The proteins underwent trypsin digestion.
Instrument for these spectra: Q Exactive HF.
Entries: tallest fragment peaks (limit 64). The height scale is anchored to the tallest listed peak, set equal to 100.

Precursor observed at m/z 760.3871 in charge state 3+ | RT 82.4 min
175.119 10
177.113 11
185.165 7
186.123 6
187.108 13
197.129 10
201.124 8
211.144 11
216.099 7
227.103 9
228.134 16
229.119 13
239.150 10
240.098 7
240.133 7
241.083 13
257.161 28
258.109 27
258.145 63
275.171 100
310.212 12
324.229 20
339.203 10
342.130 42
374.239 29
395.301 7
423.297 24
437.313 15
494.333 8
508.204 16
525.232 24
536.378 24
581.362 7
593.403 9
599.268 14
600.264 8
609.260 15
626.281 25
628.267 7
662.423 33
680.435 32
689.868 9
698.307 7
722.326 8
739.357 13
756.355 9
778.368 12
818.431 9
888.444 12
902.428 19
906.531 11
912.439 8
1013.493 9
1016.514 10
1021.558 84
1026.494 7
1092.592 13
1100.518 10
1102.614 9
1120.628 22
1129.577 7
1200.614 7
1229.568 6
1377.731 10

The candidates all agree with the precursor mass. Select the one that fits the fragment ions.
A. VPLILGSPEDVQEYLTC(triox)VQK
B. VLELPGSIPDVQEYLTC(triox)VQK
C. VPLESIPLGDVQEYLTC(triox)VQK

Result: A, VPLILGSPEDVQEYLTC(triox)VQK. b and y ions matched in the spectrum: 15 for A, 10 for B and 12 for C.

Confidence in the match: 90%
Explained peaks:
b2: 197.129
int. PL: 211.144
int. PE: 227.103
int. VQ: 228.134
int. QE-18: 240.098
y2-18: 257.161
int. QE: 258.109
y2-17: 258.145
y2: 275.171
b3: 310.212
int. PLI: 324.229
int. PED: 342.130
y3: 374.239
a4: 395.301
b4: 423.297
int. PLIL: 437.313
int. PLILG: 494.333
y4-17: 508.204
y4: 525.232
b5: 536.378
int. PLILGS: 581.362
b6: 593.403
y5-17: 609.260
y5: 626.281
b7-18: 662.423
b7: 680.435
y7: 902.428
b9: 906.531
b10: 1021.558
b11-18: 1102.614
b11: 1120.628
b13: 1377.731